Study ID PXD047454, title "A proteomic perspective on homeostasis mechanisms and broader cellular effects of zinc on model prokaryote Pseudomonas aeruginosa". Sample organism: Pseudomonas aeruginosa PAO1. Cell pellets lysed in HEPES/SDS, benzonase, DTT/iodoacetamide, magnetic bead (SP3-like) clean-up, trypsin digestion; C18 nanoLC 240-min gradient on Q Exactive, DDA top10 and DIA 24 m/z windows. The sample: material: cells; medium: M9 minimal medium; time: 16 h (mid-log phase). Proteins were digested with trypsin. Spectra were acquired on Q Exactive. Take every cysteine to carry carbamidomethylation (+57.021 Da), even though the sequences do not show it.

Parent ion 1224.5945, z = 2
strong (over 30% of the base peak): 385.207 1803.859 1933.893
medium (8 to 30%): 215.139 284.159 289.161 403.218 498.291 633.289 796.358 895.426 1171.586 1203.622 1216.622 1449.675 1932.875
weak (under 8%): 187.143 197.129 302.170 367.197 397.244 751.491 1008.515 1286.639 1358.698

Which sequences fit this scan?
TSITIEPSGLYDYLVYQTDNR 99%

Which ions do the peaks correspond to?
187.14 [internal IT-CO] | 197.13 [internal IT-H2O] | 215.14 [internal IT] | 284.16 [b3-H2O] | 289.16 [y2] | 302.17 [b3] | 385.21 [b4-H2O] | 403.22 [b4] | 498.29 [b5-H2O] | 633.29 [y5] | 796.36 [y6] | 895.43 [y7] | 1008.52 [y8] | 1171.59 [y9] | 1449.68 [y11] | 1803.86 [y15] | 1932.88 [y16] | 1933.89 [y16 iso1]

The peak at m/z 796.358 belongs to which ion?
The identity of the m/z 796.358 peak is y6: the last 6 residues (YQTDNR), charge 1+.